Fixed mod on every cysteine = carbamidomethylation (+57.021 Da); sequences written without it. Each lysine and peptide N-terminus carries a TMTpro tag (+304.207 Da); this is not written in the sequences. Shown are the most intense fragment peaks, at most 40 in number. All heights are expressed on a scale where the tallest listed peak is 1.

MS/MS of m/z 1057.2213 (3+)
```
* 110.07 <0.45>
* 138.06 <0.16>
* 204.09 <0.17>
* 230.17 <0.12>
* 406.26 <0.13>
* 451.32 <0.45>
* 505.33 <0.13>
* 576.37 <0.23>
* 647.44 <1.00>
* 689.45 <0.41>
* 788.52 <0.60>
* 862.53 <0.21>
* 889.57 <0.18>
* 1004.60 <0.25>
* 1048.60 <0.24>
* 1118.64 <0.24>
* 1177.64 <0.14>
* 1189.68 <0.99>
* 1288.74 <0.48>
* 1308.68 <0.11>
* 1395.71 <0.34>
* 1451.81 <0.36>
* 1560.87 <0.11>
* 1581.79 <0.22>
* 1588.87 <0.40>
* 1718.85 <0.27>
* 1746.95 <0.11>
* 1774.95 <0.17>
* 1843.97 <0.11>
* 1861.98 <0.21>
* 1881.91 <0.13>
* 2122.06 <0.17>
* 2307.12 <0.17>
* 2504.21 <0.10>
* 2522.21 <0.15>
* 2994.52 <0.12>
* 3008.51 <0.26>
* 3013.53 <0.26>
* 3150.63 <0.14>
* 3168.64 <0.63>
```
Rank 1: TVALVTDNAVYHWSMEGESQPVK
How sure: very strong
Mods: only the fixed ones; Molecular formula: C129[13C]14H223N31[15N]4O43S; Precursor mass error: +0.3 ppm; Cleavages seen: 19 of 22; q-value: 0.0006; Protein: Clathrin heavy chain 1 (Cltc, P11442); Position in protein: 118-140; Protein's organism: Rattus norvegicus; Measured neutral mass: 3168.642 Da; Peptide ends: one end was not made by the enzyme
Fragment annotation:
```
* 110.07 <0.45> <immonium H>
* 138.06 <0.16> <none>
* 204.09 <0.17> <none>
* 230.17 <0.12> <none>
* 406.26 <0.13> <b1>
* 451.32 <0.45> <y1>
* 505.33 <0.13> <b2>
* 576.37 <0.23> <b3>
* 647.44 <1.00> <y3>
* 689.45 <0.41> <b4>
* 788.52 <0.60> <b5>
* 862.53 <0.21> <y5>
* 889.57 <0.18> <b6>
* 1004.60 <0.25> <b7>
* 1048.60 <0.24> <y7>
* 1118.64 <0.24> <b8>
* 1177.64 <0.14> <y8>
* 1189.68 <0.99> <b9>
* 1288.74 <0.48> <b10>
* 1308.68 <0.11> <y9>
* 1395.71 <0.34> <y10>
* 1451.81 <0.36> <b11>
* 1560.87 <0.11> <a12>
* 1581.79 <0.22> <y11>
* 1588.87 <0.40> <b12>
* 1718.85 <0.27> <y12>
* 1746.95 <0.11> <a13>
* 1774.95 <0.17> <b13>
* 1843.97 <0.11> <b14-H2O>
* 1861.98 <0.21> <b14>
* 1881.91 <0.13> <y13>
* 2122.06 <0.17> <b16>
* 2307.12 <0.17> <none>
* 2504.21 <0.10> <none>
* 2522.21 <0.15> <none>
* 2994.52 <0.12> <none>
* 3008.51 <0.26> <none>
* 3013.53 <0.26> <none>
* 3150.63 <0.14> <none>
* 3168.64 <0.63> <none>
```

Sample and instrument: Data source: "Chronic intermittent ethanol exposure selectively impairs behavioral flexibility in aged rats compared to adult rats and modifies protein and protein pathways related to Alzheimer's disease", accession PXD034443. Organism: Rattus norvegicus. The enzyme used for digestion was trypsin. MS/MS acquired on Q Exactive HF.